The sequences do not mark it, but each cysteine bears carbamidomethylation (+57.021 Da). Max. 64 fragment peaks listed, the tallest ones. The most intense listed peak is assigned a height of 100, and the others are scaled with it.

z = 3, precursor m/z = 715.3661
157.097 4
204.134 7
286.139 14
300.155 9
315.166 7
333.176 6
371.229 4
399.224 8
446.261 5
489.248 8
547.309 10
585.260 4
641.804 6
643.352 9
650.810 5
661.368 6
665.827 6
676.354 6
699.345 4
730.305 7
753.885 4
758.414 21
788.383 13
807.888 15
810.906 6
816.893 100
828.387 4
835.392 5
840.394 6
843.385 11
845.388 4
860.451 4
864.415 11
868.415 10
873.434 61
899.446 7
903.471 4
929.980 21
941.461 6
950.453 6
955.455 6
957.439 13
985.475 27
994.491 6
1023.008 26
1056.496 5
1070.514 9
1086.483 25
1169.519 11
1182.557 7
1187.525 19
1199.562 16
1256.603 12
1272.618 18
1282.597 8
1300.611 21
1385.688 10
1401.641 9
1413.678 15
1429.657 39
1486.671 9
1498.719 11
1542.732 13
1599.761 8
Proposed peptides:
#1 VGELIGGSQREDNLETLEGK | high, 99%
Mods: none; Calculated monoisotopic mass: 2143.0757 Da; Precursor error: +0.4 ppm; Bonds covered: 12 of 19
Identified fragments:
- 204.134: y2 +GK
- 333.176: y3 +E
- 446.261: y4 +L
- 547.309: y5 +T
- 676.354: y6 +E
- 903.471: y8 +NL
- 788.383: y14++
- 816.893: y15++ +G
- 873.434: y16++ +I
- 929.980: y17++ +L
- 994.491: y18++ +E
- 1023.008: y19++ +G
- 157.097: b2 +VG
- 286.139: b3 +E
- 399.224: b4 +L
- 315.166: y3-H2O
- 807.888: y15-H2O++
- 371.229: a4
- 300.155: GEL internal

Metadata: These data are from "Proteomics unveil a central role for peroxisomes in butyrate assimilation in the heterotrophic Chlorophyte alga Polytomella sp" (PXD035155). Sample from Polytomella sp. SAG 198.80. The protease used was trypsin. Spectra from Q Exactive HF.